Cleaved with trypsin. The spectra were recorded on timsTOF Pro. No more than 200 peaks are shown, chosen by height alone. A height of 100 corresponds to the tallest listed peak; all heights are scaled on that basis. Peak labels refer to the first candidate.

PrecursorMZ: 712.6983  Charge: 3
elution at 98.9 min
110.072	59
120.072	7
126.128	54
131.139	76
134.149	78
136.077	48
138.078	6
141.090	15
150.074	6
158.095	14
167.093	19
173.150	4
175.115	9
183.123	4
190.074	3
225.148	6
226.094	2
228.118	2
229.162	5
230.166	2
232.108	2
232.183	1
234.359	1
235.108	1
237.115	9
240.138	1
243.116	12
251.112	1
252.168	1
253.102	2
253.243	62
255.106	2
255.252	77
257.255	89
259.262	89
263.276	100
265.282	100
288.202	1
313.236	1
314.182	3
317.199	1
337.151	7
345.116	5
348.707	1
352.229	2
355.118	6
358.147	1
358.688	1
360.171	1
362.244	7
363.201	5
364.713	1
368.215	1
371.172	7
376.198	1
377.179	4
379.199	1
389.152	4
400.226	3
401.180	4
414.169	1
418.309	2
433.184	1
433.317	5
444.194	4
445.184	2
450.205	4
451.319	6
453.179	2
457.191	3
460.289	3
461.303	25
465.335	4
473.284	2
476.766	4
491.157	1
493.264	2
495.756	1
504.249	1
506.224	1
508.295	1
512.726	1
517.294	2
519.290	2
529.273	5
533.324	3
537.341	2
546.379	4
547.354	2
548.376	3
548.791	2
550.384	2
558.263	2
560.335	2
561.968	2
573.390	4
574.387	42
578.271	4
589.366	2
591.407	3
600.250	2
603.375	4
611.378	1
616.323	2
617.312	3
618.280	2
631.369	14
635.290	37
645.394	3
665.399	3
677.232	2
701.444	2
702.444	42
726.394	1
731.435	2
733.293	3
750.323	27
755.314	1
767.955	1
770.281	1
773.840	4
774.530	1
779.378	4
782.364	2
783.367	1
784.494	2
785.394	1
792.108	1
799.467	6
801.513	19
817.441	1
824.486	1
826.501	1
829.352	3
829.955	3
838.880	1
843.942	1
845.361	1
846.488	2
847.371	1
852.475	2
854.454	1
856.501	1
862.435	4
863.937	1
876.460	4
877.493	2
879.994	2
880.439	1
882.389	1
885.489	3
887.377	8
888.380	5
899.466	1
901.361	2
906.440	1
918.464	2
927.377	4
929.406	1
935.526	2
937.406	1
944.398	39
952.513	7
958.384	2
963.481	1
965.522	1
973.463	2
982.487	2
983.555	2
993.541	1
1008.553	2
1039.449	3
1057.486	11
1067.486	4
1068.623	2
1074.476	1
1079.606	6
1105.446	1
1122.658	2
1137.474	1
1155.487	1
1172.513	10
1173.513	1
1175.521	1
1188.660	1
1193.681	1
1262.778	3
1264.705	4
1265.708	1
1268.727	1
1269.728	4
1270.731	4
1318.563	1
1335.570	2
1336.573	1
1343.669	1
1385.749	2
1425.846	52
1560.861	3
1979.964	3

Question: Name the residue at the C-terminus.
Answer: R (arginine).

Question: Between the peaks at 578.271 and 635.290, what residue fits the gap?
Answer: For a gap of 57.019, the match is glycine (G), with residue mass 57.021.

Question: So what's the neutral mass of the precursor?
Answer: By the relation M = (m/z − 1.00728) × 3, M is 2135.073 Da.

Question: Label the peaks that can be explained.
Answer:
- y5, 578.271
- y6, 635.290
- y7, 750.323
- y8, 887.377
- y8^2+, 444.194
- y9, 944.398
- y10, 1057.486
- y11, 1172.513
- y12, 1335.570
- b2, 461.303
- b3, 574.387
- b4, 702.444
- b5, 801.513
- b7, 1079.606
- b13^2+, 843.942
- y1-17, 158.095
- y4-17, 433.184
- y7-17, 733.293
- y9-17, 927.377
- y11-17, 1155.487
- b5-17, 784.494
- b14-17^2+, 863.937
- int(QVYD), 506.224
- immonium H, 110.072
- immonium Y, 136.077
- reporter ion, 126.128
- reporter ion, 131.139
- reporter ion, 134.149
- y8 M+1, 888.380
- y11 M+1, 1173.513
- y12 M+1, 1336.573

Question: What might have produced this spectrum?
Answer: [TMTpro]-GVIQVYDLGHDGQGMSR
Reliability: near certain, 99%